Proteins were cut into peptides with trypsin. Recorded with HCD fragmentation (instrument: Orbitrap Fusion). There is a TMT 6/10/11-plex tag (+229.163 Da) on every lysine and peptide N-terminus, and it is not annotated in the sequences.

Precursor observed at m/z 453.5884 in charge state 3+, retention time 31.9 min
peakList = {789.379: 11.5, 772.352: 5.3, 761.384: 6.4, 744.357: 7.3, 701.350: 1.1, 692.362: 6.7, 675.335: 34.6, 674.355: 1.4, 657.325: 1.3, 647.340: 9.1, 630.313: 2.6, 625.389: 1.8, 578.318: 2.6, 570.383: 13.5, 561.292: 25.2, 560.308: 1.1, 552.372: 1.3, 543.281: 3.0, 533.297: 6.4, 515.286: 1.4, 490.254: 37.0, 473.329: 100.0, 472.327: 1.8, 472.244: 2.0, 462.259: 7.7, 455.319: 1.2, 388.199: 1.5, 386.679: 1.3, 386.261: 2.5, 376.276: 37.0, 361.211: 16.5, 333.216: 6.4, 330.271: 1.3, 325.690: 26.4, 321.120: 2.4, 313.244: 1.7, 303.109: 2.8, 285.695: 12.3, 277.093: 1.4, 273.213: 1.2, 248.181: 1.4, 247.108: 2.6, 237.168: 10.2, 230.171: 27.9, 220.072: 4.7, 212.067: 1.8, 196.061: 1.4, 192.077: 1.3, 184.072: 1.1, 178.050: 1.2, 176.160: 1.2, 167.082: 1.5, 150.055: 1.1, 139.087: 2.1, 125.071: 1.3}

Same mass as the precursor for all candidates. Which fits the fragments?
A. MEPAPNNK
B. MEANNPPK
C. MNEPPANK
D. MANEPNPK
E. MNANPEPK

Candidate B.

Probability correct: 99%
Interpreted peaks: 230.171: tag ion | 237.168: y2++ | 285.695: y3++ | 333.216: a1 | 361.211: b1 | 376.276: y1 | 455.319: y2-H2O | 462.259: a2 | 472.244: b2-H2O | 473.329: y2 | 490.254: b2 | 533.297: a3 | 543.281: b3-H2O | 552.372: y3-H2O | 561.292: b3 | 570.383: y3 | 647.340: a4 | 657.325: b4-H2O | 675.335: b4 | 761.384: a5 | 772.352: b5-NH3 | 789.379: b5